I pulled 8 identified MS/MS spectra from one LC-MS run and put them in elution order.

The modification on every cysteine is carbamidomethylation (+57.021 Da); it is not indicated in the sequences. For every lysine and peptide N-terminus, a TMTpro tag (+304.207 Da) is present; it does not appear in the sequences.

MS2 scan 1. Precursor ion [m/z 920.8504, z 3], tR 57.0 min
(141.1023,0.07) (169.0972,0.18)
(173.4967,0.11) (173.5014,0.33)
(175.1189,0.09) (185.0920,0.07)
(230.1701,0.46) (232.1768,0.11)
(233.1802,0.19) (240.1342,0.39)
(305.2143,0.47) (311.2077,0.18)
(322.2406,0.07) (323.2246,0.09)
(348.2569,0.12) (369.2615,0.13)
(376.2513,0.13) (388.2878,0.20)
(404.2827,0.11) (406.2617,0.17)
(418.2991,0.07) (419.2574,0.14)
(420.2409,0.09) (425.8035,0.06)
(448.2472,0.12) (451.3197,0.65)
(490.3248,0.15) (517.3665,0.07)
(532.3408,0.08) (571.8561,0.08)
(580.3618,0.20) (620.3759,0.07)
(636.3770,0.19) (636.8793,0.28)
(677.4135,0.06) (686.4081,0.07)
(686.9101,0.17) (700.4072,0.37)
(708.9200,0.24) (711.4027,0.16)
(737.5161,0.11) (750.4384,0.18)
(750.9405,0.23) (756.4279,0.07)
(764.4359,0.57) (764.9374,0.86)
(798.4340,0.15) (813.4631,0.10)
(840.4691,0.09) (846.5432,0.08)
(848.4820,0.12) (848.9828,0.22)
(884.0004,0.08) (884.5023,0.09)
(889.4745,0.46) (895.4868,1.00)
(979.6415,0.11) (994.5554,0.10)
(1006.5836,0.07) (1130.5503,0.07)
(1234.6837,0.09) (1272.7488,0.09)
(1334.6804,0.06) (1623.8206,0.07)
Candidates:
* KIEYEQQPAAVPSMEK (99%)
Labelled peaks: 240.1342 [int PAA] | 305.2143 [intact tag] | 369.2615 [b1++] | 425.8035 [b2++] | 448.2472 [y5++] | 451.3197 [y1] | 490.3248 [b3++] | 571.8561 [b4++] | 580.3618 [y2] | 636.3770 [b5++] | 636.8793 [b5++ 13C] | 700.4072 [b6++] | 711.4027 [y3] | 737.5161 [b1] | 764.4359 [b7++] | 764.9374 [b7++ 13C] | 798.4340 [y4] | 848.4820 [b9++] | 848.9828 [b9++ 13C] | 884.0004 [b10++] | 884.5023 [b10++ 13C] | 895.4868 [y5] | 979.6415 [b3] | 994.5554 [y6]

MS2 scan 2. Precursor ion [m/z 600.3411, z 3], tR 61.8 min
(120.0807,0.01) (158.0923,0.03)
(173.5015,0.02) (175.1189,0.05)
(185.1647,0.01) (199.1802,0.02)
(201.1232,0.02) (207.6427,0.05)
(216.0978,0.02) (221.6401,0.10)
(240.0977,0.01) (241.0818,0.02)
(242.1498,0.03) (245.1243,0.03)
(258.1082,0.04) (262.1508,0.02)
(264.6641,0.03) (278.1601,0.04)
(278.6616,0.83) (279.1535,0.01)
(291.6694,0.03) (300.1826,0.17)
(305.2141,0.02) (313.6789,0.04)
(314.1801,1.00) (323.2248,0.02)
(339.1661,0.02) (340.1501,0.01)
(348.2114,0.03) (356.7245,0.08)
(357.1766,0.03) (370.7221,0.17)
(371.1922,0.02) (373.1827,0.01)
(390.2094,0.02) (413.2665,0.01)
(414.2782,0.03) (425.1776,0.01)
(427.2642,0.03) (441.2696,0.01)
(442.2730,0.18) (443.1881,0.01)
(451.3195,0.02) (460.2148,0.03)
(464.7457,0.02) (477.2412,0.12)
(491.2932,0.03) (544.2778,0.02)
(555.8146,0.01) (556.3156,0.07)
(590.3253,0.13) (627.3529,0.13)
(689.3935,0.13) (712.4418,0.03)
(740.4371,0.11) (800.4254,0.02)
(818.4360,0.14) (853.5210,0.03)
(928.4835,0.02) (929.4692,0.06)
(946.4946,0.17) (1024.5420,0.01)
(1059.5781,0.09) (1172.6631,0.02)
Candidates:
* HNALIQEVISQSR (99%)
Labelled peaks: 158.0923 [y1-NH3] | 175.1189 [y1] | 201.1232 [int IS] | 216.0978 [int SQ] | 221.6401 [b1++] | 240.0977 [int QE-H2O] | 242.1498 [int IQ] | 245.1243 [y2-NH3] | 258.1082 [int QE] | 262.1508 [y2] | 278.6616 [b2++] | 305.2141 [intact tag] | 314.1801 [b3++] | 339.1661 [int QEV-H2O] | 357.1766 [int QEV] | 370.7221 [b4++] | 371.1922 [int IQE] | 373.1827 [y3-NH3] | 390.2094 [y3] | 414.2782 [a1] | 427.2642 [b5++] | 442.2730 [b1] | 460.2148 [y4-NH3] | 464.7457 [y8-H2O++] | 477.2412 [y4] | 491.2932 [b6++] | 555.8146 [b7++] | 556.3156 [b2] | 590.3253 [y5] | 627.3529 [b3] | 689.3935 [y6] | 712.4418 [a4] | 740.4371 [b4] | 800.4254 [y7-H2O] | 818.4360 [y7] | 853.5210 [b5] | 928.4835 [y8-H2O] | 929.4692 [y8-NH3] | 946.4946 [y8] | 1059.5781 [y9] | 1172.6631 [y10]

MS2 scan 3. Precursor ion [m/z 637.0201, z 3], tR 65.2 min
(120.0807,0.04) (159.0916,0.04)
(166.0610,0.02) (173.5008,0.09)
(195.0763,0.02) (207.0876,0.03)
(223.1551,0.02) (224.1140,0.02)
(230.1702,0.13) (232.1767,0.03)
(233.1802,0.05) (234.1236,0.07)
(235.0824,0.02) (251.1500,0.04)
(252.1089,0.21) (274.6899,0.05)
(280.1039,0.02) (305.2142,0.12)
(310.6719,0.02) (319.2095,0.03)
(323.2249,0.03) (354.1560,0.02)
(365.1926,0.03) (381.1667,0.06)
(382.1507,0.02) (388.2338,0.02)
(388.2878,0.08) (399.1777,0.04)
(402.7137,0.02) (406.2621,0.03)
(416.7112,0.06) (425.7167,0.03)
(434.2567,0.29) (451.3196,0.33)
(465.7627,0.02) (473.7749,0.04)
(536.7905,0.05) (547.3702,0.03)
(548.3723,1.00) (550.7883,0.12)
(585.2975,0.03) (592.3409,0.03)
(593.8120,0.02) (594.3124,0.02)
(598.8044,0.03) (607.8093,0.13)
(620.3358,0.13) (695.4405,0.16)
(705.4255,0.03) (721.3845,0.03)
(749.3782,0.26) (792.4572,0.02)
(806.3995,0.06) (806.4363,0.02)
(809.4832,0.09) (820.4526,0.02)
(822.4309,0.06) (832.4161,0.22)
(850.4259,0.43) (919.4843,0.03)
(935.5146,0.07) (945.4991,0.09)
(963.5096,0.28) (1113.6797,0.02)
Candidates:
* EWETLHNFPK (99%)
Labelled peaks: 120.0807 [F immonium] | 159.0916 [W immonium] | 223.1551 [int LH-CO] | 224.1140 [int HN-CO] | 251.1500 [int LH] | 252.1089 [int HN] | 274.6899 [y2++] | 305.2142 [intact tag] | 365.1926 [int LHN] | 399.1777 [int HNF] | 406.2621 [a1] | 434.2567 [b1] | 451.3196 [y1] | 473.7749 [y5++] | 548.3723 [y2] | 550.7883 [b6++] | 592.3409 [a2] | 598.8044 [b7-H2O++] | 607.8093 [b7++] | 620.3358 [b2] | 695.4405 [y3] | 721.3845 [a3] | 749.3782 [b3] | 792.4572 [y4-NH3] | 809.4832 [y4] | 822.4309 [a4] | 832.4161 [b4-H2O] | 850.4259 [b4] | 935.5146 [a5] | 945.4991 [b5-H2O] | 963.5096 [b5]

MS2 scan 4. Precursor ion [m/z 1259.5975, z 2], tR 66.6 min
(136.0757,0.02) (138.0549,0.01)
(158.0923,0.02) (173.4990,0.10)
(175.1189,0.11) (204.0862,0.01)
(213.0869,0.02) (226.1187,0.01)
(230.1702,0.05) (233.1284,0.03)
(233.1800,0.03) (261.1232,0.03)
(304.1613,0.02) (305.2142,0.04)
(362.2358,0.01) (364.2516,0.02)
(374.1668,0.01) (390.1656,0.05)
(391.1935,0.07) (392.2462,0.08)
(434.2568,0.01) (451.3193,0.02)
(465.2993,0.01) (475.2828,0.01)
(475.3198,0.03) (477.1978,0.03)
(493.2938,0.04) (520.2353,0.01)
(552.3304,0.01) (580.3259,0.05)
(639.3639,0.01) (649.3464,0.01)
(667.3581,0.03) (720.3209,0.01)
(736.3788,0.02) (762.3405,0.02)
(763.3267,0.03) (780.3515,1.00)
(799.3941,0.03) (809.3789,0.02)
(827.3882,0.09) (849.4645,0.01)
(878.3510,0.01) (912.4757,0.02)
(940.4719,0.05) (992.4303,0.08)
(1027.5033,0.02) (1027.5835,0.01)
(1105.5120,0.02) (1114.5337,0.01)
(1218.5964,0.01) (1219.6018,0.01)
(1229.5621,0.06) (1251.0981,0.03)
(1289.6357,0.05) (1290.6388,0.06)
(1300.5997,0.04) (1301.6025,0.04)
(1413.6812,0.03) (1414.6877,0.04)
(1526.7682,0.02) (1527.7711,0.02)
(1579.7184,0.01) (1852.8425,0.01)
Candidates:
* STSSCISSDALLPDPYESER (99%)
Labelled peaks: 136.0757 [Y immonium] | 158.0923 [y1-NH3] | 175.1189 [y1] | 213.0869 [int PD] | 233.1284 [int PY-CO] | 261.1232 [int PY] | 304.1613 [y2] | 305.2142 [intact tag] | 364.2516 [a1] | 374.1668 [y3-NH3] | 390.1656 [int PYE] | 391.1935 [y3] | 392.2462 [b1] | 465.2993 [a2] | 475.2828 [b2-H2O] | 477.1978 [int PYES] | 493.2938 [b2] | 520.2353 [y4] | 552.3304 [a3] | 580.3259 [b3] | 639.3639 [a4] | 649.3464 [b4-H2O] | 667.3581 [b4] | 762.3405 [y6-H2O] | 763.3267 [y6-NH3] | 780.3515 [y6] | 799.3941 [a5] | 809.3789 [b5-H2O] | 827.3882 [b5] | 878.3510 [y7-NH3] | 912.4757 [a6] | 940.4719 [b6] | 992.4303 [y8] | 1027.5033 [b7] | 1105.5120 [y9] | 1114.5337 [b8] | 1218.5964 [y10] | 1219.6018 [y10 13C] | 1229.5621 [b9] | 1289.6357 [y11] | 1290.6388 [y11 13C] | 1300.5997 [b10] | 1301.6025 [b10 13C] | 1413.6812 [b11] | 1414.6877 [b11 13C] | 1526.7682 [b12] | 1527.7711 [b12 13C]

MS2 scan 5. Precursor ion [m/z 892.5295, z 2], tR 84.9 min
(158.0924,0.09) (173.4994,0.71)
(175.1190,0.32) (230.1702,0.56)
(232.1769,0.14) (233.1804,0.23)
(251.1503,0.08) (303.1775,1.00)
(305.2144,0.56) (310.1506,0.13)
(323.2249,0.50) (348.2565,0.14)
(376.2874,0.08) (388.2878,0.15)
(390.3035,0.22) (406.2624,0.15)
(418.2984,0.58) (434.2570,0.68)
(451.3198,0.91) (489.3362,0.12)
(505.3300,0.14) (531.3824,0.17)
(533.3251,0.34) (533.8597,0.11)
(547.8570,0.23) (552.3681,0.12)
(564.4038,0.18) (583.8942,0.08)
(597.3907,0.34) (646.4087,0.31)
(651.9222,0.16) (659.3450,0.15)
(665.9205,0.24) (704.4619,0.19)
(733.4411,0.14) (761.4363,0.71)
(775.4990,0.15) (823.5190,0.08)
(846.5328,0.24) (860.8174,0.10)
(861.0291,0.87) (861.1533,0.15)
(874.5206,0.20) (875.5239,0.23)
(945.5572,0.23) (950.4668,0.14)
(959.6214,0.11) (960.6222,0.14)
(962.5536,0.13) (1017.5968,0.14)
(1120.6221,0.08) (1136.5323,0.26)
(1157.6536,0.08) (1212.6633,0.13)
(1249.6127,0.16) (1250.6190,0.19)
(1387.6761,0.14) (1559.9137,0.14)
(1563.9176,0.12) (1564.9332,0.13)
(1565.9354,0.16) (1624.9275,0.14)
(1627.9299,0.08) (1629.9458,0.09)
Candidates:
* EVLDIAAGM[+15.9949]IK (99%)
Labelled peaks: 305.2144 [intact tag] | 406.2624 [a1] | 434.2570 [b1] | 451.3198 [y1] | 505.3300 [a2] | 533.3251 [b2] | 564.4038 [y2] | 646.4087 [b3] | 704.4619 [y4-CH4SO] | 733.4411 [a4] | 761.4363 [b4] | 775.4990 [y5-CH4SO] | 846.5328 [y6-CH4SO] | 874.5206 [b5] | 945.5572 [b6] | 959.6214 [y7-CH4SO]

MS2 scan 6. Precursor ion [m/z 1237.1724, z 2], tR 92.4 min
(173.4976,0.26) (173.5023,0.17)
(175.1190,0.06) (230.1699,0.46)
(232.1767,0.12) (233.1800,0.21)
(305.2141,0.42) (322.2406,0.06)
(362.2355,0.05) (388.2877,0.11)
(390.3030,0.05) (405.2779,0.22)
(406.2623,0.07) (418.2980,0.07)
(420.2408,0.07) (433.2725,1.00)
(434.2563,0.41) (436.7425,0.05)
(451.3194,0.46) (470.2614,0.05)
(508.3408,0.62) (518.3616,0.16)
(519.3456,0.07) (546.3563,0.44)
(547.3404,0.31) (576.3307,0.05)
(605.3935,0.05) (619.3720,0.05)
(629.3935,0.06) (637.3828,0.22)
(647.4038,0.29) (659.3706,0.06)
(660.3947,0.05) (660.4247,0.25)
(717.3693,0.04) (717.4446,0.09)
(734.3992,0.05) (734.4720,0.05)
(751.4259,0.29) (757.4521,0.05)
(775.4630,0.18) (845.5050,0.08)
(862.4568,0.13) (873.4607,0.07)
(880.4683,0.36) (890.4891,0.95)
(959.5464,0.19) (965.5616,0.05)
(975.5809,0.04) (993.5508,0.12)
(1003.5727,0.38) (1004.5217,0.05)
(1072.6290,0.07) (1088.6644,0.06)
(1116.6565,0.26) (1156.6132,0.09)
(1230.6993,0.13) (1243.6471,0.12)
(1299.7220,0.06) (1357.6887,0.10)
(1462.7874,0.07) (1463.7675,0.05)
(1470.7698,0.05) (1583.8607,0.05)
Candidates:
* QLTQDLLNSYIENEGK (99%)
Labelled peaks: 305.2141 [intact tag] | 405.2779 [a1] | 433.2725 [b1] | 451.3194 [y1] | 470.2614 [int QDLL] | 508.3408 [y2] | 518.3616 [a2] | 546.3563 [b2] | 619.3720 [y3-H2O] | 629.3935 [b3-H2O] | 637.3828 [y3] | 647.4038 [b3] | 734.3992 [y4-NH3] | 751.4259 [y4] | 757.4521 [b4-H2O] | 775.4630 [b4] | 862.4568 [y5-H2O] | 873.4607 [b5-NH3] | 880.4683 [y5] | 890.4891 [b5] | 975.5809 [a6] | 993.5508 [y6] | 1003.5727 [b6] | 1088.6644 [a7] | 1116.6565 [b7] | 1156.6132 [y7] | 1230.6993 [b8] | 1243.6471 [y8] | 1299.7220 [b9-H2O] | 1357.6887 [y9] | 1462.7874 [b10-H2O] | 1463.7675 [b10-NH3] | 1470.7698 [y10] | 1583.8607 [y11]

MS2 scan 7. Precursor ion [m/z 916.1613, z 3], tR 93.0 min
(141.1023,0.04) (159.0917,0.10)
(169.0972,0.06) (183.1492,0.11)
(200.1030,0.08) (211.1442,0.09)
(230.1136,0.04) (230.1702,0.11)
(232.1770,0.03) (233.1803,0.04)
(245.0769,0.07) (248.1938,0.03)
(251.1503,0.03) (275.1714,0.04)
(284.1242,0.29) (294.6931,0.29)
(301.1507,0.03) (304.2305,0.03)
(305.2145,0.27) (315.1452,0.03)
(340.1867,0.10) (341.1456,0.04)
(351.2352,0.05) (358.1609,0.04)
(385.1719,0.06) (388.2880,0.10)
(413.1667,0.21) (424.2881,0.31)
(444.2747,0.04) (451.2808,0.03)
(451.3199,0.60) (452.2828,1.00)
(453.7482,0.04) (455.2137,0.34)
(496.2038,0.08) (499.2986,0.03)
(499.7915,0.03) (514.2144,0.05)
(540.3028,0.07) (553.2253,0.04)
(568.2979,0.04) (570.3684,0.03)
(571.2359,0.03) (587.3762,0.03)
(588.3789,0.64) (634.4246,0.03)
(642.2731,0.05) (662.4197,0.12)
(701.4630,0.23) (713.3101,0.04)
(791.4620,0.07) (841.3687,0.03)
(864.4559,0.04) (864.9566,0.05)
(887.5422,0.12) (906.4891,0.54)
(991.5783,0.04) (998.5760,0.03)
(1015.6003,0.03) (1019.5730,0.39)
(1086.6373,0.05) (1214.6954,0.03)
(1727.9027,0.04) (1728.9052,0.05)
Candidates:
* FPLEDIPADETGAAQWLHK (99%)
Labelled peaks: 141.1023 [int PA-CO] | 159.0917 [W immonium] | 169.0972 [int PA] | 183.1492 [int PL-CO] | 200.1030 [int AQ] | 211.1442 [int PL] | 230.1136 [int TGA] | 245.0769 [int ED] | 251.1503 [int LH] | 284.1242 [int PAD] | 294.6931 [y2++] | 301.1507 [int TGAA] | 305.2145 [intact tag] | 315.1452 [int QW] | 340.1867 [int PLE] | 351.2352 [y3++] | 358.1609 [int LED] | 413.1667 [int PADE] | 424.2881 [a1] | 444.2747 [y4++] | 451.3199 [y1] | 452.2828 [b1] | 455.2137 [int PLED] | 499.7915 [y5-NH3++] | 514.2144 [int PADET] | 568.2979 [int PLEDI] | 570.3684 [y2-H2O] | 571.2359 [int PADETG] | 588.3789 [y2] | 634.4246 [a3] | 662.4197 [b3] | 701.4630 [y3] | 791.4620 [b4] | 864.4559 [y13++] | 864.9566 [y13++ 13C] | 887.5422 [y4] | 906.4891 [b5] | 991.5783 [a6] | 998.5760 [y5-NH3] | 1015.6003 [y5] | 1019.5730 [b6] | 1086.6373 [y6] | 1214.6954 [y8] | 1727.9027 [y13] | 1728.9052 [y13 13C]

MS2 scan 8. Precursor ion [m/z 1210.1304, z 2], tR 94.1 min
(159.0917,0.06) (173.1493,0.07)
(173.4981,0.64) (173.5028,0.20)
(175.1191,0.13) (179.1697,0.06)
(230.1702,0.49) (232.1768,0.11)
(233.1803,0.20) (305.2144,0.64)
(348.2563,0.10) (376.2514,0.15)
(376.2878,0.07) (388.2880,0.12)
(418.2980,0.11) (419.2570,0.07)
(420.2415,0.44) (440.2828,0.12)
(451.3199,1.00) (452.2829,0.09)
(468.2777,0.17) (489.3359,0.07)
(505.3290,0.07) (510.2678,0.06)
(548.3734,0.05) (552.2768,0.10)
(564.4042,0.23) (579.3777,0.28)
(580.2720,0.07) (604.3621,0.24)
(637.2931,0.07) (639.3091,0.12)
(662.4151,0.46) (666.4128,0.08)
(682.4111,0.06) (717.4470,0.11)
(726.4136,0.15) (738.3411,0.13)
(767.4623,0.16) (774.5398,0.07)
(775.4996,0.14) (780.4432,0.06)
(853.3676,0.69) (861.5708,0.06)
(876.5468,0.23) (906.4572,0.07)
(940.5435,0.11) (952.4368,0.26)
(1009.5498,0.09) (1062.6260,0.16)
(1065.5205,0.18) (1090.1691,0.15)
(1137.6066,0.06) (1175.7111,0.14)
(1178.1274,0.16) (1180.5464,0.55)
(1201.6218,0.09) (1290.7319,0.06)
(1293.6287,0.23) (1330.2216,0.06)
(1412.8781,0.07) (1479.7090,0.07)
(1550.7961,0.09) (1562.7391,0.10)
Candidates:
* DCGTDVLDLWTLM[+15.9949]QK (99%)
Labelled peaks: 159.0917 [W immonium] | 305.2144 [intact tag] | 420.2415 [b1] | 451.3199 [y1] | 552.2768 [a2] | 579.3777 [y2] | 580.2720 [b2] | 637.2931 [b3] | 662.4151 [y3-CH4SO] | 726.4136 [y3] | 738.3411 [b4] | 775.4996 [y4-CH4SO] | 853.3676 [b5] | 876.5468 [y5-CH4SO] | 940.5435 [y5] | 952.4368 [b6] | 1062.6260 [y6-CH4SO] | 1065.5205 [b7] | 1175.7111 [y7-CH4SO] | 1178.1274 [prec-CH4SO++] | 1180.5464 [b8] | 1201.6218 [prec-NH3++] | 1290.7319 [y8-CH4SO] | 1293.6287 [b9] | 1479.7090 [b10] | 1562.7391 [b11-H2O]

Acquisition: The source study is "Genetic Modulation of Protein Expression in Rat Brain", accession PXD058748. Source species: Rattus norvegicus. Conditions of this sample: material: whole brain. Peptides were produced with trypsin as the protease. Instrument: Orbitrap Fusion (fragmentation by HCD).